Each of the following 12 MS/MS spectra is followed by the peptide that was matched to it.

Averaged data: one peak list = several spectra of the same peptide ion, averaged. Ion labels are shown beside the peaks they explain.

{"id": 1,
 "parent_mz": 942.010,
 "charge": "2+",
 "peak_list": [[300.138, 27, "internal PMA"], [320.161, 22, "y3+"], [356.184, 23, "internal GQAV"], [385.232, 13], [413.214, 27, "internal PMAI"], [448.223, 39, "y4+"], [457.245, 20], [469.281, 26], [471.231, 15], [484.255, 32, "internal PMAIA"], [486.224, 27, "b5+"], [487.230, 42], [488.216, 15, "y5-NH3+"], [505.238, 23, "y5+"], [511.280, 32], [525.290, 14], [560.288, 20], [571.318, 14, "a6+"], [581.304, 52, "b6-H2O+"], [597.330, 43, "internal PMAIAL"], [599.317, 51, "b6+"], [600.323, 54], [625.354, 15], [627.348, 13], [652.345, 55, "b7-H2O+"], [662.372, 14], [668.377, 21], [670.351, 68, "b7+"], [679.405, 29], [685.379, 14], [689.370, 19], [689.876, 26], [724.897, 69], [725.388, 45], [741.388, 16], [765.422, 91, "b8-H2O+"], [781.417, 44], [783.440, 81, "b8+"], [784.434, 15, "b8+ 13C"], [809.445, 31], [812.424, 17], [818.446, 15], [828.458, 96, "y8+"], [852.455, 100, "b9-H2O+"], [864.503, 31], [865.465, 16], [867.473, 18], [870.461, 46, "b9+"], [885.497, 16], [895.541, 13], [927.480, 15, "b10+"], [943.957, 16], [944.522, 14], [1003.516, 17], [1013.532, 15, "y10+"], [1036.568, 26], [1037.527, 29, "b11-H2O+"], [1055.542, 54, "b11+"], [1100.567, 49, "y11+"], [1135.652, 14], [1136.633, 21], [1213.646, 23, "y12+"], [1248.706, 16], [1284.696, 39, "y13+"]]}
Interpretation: SVPMAIALSGQPLLGQAVM
Confidence: 99%
Share of listed intensity explained: 58% | Order taken from the database: S1-A5, P12-L14, A17-M19

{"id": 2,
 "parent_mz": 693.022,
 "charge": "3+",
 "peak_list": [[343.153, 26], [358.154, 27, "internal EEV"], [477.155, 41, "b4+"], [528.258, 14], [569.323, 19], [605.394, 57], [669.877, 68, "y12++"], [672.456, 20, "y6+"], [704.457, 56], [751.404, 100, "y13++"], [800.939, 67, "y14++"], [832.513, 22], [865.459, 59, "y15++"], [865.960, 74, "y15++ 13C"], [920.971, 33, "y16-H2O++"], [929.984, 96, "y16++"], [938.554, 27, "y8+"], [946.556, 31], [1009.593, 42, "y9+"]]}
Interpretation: SMEEVYDTLAEHLLSVLK
Confidence: 90%
Share of listed intensity explained: 74% | Order taken from the database: S1-M2, D7-L9, E11-H12, L13-K18

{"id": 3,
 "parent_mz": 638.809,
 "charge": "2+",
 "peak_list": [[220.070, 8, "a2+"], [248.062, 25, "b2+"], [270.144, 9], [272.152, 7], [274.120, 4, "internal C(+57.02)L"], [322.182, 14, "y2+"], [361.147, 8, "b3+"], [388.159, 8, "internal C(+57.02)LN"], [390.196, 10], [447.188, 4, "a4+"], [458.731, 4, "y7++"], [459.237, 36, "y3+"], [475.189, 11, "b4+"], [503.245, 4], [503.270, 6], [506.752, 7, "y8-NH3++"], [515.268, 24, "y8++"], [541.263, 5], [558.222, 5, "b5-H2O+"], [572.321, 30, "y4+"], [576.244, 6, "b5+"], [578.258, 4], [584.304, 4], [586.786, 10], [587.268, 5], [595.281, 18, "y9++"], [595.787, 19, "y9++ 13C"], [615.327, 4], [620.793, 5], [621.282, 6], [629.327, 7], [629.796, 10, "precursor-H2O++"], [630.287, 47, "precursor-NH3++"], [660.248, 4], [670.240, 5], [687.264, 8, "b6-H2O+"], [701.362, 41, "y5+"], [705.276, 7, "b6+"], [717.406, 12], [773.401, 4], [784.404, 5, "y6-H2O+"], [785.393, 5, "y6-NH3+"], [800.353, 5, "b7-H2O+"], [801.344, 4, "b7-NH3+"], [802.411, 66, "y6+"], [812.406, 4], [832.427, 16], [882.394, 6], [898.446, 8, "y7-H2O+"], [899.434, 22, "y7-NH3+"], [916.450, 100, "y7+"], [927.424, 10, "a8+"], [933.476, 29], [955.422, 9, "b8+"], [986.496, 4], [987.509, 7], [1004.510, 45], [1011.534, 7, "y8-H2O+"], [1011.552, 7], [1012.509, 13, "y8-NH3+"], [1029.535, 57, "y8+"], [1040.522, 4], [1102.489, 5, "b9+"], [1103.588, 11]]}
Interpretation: SC(+57.02)LNTELHFR
Confidence: 99%
Share of listed intensity explained: 73% | Order taken from the database: none

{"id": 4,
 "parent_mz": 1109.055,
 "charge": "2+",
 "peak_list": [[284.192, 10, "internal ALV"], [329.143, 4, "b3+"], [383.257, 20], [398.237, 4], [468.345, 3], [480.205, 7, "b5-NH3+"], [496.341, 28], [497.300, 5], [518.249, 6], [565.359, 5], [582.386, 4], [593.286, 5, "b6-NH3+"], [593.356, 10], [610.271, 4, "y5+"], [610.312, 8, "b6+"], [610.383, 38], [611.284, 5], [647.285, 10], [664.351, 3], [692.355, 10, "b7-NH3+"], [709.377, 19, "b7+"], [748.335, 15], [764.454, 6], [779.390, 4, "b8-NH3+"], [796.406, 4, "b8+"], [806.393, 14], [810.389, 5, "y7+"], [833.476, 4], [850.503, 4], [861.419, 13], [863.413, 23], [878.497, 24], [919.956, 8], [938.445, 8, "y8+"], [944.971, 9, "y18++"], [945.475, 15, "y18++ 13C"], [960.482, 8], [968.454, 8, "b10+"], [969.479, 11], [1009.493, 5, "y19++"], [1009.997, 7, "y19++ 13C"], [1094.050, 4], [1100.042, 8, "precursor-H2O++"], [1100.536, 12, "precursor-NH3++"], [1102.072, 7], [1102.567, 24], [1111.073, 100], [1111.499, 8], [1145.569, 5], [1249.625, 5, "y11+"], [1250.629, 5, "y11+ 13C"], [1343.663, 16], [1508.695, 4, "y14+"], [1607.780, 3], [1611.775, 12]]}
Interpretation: QAEPALVSGDPTIQSLGNYEK
Confidence: 90%
Share of listed intensity explained: 27% | Order taken from the database: Q1-A2, P4-L6, G9-D10, P11-I13, S15-L16, G17-K21

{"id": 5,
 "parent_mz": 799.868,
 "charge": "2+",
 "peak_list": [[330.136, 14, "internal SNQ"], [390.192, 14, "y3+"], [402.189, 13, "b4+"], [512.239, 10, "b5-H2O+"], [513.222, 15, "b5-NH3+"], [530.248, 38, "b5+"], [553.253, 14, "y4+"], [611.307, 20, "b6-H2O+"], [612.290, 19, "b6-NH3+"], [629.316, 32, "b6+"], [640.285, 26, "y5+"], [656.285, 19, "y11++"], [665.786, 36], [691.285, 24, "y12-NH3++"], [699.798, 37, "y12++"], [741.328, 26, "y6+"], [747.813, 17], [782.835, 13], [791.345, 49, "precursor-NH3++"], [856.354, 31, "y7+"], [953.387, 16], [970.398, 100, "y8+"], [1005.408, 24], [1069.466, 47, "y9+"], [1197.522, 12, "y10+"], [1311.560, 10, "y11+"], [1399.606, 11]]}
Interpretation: SISNQVNDTSYNEK
Confidence: 99%
Share of listed intensity explained: 83% | Order taken from the database: S1-I2, N12-K14

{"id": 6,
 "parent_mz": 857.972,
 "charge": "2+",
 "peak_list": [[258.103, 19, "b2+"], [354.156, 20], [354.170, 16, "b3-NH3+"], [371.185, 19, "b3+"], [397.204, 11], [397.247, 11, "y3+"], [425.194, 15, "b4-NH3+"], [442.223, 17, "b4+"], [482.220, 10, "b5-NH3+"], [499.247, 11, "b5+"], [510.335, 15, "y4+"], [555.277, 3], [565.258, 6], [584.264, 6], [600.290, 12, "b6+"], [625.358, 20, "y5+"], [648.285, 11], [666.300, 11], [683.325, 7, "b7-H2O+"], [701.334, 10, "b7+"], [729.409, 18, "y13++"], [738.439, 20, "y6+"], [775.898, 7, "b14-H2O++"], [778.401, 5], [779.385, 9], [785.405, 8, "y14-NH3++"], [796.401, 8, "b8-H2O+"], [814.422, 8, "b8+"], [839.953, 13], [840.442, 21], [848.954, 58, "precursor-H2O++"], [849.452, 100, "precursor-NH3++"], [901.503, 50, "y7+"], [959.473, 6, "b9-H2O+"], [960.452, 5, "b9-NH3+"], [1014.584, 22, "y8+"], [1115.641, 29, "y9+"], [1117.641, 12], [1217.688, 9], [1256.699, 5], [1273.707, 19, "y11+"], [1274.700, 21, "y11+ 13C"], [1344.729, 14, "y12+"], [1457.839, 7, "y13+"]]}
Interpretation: QELAGTTIYLDILHK
Confidence: 99%
Share of listed intensity explained: 80% | Order taken from the database: Q1-E2, L13-K15

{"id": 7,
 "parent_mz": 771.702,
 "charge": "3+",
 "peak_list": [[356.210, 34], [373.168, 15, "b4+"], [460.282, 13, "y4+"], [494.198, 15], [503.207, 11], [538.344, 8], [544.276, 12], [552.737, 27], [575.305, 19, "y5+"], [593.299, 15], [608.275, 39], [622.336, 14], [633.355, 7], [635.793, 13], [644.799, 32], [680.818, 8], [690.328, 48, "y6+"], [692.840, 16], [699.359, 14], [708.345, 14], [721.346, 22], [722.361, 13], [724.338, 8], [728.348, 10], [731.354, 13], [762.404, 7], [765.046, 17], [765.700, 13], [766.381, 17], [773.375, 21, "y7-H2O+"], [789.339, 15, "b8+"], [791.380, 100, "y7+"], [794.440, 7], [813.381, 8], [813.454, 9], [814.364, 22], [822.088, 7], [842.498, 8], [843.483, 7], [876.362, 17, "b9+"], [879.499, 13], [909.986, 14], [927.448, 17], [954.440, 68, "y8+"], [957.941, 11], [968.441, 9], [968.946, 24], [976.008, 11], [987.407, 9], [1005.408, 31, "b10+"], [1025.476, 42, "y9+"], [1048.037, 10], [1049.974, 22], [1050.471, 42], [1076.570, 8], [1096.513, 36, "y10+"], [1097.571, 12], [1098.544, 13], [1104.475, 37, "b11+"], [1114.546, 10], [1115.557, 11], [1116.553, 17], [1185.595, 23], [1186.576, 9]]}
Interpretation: SPSTAVDMSEVLAAYTN(+0.98)DVVSR
Confidence: 99%
Share of listed intensity explained: 38% | Order taken from the database: S1-T4, A5-M8, V19-R22

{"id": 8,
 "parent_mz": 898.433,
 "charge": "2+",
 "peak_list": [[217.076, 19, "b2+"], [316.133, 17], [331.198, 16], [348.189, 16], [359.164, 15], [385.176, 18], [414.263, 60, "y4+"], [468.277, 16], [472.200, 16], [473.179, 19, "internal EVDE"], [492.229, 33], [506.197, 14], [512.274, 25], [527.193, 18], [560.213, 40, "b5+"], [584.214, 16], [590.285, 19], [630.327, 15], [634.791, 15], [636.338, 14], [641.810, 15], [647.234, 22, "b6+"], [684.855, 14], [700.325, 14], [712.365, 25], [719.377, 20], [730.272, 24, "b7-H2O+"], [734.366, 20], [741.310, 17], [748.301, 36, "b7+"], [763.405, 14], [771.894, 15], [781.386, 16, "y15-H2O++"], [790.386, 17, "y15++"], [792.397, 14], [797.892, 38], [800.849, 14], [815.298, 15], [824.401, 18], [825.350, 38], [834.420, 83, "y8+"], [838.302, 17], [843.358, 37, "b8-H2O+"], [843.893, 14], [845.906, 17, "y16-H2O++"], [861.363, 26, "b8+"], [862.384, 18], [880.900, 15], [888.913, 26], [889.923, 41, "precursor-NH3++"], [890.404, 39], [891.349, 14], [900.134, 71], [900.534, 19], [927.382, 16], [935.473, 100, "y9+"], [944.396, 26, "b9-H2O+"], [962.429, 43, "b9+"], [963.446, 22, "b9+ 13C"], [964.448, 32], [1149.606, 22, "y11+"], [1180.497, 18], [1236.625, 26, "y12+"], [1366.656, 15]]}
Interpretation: SEVDESTLTGESFPVAK
Confidence: 90%
Share of listed intensity explained: 44% | Order taken from the database: S1-E2, V3-E5, G10-F13, P14-K17

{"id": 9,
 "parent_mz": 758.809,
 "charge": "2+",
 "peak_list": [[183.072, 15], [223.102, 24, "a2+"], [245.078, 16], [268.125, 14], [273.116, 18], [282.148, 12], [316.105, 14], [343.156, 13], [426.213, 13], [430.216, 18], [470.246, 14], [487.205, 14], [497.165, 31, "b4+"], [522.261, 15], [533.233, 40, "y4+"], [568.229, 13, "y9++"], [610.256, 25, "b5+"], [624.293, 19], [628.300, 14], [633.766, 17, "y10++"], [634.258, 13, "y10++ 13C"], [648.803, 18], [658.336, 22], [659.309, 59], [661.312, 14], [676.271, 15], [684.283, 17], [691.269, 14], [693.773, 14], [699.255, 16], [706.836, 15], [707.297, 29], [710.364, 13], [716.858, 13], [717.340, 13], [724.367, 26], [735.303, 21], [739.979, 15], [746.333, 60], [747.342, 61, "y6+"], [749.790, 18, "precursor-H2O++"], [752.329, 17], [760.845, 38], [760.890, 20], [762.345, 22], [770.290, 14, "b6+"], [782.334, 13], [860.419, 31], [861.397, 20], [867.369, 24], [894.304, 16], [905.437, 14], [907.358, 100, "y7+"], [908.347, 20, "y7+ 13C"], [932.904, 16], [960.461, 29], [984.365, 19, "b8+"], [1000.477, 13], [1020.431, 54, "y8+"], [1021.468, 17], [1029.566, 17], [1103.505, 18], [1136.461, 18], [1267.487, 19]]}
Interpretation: SYMDIC(+57.02)DVC(+57.02)PEK
Confidence: 99%
Share of listed intensity explained: 32% | Order taken from the database: S1-Y2, D7-V8, C9-K12

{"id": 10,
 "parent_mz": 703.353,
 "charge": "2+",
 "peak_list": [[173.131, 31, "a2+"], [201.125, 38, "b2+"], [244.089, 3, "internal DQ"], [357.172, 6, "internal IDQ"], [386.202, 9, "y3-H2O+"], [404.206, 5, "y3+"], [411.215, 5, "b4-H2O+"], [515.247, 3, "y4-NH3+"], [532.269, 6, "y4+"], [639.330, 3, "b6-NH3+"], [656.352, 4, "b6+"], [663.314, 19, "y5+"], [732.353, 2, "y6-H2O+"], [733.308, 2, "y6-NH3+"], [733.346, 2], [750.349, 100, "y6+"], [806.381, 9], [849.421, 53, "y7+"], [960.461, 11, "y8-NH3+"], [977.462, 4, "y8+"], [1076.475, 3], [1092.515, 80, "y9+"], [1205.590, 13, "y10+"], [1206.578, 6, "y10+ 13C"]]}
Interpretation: SLIDQVSMQQEK
Confidence: 99%
Share of listed intensity explained: 97% | Order taken from the database: S1-L2, Q10-K12

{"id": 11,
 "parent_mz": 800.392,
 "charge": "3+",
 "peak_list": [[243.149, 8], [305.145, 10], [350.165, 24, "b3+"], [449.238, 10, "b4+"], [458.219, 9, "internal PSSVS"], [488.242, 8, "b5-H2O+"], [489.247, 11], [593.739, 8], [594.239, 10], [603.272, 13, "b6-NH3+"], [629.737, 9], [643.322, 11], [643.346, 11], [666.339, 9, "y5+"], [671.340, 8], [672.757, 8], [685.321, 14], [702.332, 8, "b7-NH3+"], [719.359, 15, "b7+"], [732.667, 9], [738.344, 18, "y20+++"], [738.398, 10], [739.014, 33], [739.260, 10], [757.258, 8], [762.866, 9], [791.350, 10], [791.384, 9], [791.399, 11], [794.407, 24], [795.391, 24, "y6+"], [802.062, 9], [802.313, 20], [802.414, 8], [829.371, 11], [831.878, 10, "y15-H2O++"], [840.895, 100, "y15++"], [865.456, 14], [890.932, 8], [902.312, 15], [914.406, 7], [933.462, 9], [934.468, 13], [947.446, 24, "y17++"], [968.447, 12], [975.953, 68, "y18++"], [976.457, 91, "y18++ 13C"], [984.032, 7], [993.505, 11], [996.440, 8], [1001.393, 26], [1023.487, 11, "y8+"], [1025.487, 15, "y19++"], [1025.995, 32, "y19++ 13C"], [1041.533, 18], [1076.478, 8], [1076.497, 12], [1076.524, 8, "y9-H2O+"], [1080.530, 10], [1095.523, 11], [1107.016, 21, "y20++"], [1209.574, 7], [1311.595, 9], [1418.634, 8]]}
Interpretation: SVYVGNVPSSVSEADLEN(+0.98)EFKK
Confidence: 90%
Share of listed intensity explained: 51% | Order taken from the database: S1-V2, N6-V7, P8-A14, D15-L16, N18-K22

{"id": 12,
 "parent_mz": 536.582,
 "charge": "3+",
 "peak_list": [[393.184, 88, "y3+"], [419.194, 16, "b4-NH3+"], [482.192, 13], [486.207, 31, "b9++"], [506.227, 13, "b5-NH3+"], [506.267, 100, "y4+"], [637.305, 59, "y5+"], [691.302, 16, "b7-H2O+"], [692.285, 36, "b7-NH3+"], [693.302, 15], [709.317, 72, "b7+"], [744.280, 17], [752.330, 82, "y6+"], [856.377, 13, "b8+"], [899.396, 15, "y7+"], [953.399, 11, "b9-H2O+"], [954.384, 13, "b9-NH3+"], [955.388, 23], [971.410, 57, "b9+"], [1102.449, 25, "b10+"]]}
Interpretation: QVHASGEFDMIMSR
Confidence: 90%
Share of listed intensity explained: 91% | Order taken from the database: Q1-E7, M12-R14

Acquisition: The sample under study is from Zea mays. The fragmentation method was CID.